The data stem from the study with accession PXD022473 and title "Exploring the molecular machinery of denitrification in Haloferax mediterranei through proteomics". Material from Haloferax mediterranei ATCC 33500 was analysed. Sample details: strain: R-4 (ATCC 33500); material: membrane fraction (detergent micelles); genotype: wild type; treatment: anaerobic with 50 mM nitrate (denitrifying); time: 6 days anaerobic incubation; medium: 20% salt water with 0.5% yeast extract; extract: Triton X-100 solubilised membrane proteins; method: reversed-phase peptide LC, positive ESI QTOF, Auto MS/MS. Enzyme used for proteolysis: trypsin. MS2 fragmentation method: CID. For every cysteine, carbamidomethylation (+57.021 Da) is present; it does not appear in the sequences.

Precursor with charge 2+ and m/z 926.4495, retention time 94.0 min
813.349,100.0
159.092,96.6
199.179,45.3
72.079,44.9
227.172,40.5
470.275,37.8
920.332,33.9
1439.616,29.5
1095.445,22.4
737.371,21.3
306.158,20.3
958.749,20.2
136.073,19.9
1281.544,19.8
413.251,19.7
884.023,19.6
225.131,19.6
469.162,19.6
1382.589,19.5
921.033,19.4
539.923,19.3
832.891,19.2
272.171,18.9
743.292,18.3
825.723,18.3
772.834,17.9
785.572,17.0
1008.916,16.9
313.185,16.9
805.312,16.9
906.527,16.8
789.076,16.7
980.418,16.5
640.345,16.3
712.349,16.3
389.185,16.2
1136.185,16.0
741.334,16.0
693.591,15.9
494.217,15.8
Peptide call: IIWGTSVDDELEGMMR (90%)
PTMs: none; Molecular formula: C79H126N20O27S2; Monoisotopic mass: 1850.8543 Da; Precursor error: +16.3 ppm; Matched intensity: 54%; Backbone bonds with an ion: 8 of 15; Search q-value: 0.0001; Observed mass: 1850.884 Da
Assignments:
imm(V): 72.079
imm(W): 159.092
a2: 199.179
b2: 227.172
y2: 306.158
b3: 413.251
b4: 470.275
y4: 494.217
b6-H2O: 640.345
y14 2+: 813.349
y8: 980.418
y9: 1095.445
y11: 1281.544
y12: 1382.589
y13: 1439.616